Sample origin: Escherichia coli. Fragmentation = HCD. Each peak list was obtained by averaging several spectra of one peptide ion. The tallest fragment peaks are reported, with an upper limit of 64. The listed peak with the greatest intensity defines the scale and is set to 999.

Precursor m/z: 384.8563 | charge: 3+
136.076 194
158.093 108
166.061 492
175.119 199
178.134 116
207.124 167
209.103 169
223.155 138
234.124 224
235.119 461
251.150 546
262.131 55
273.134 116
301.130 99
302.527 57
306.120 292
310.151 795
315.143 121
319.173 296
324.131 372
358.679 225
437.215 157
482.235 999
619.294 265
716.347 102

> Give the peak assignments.
175.119 is y1 +R; 319.173 is y3 +SG; 482.235 is y4 +Y; 619.294 is y5 +H; 310.151 is y5(2+); 716.347 is y6 +P; 358.679 is y6(2+); 251.150 is b2 +LH; 437.215 is b4 +AD; 158.093 is y1-NH3; 223.155 is a2; 207.124 is int. PH-CO; 209.103 is int. HA; 235.119 is int. PH; 273.134 is int. HY-CO; 301.130 is int. HY; 324.131 is int. HAD; 136.076 is Y immonium

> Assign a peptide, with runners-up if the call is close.
1. LHADPHYSGR - confident

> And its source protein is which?
Glutathionyl-hydroquinone reductase YqjG (yqjG, P42620), residues 121 to 130.

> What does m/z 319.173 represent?
m/z: 319.173 | Ion: y3 | Description: the last 3 residues (SGR), charge 1+

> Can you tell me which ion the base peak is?
The m/z 482.235 peak is y4, meaning the last 4 residues (YSGR), charge 1+.

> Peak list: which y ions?
y1, y3, y4, y5 and y6.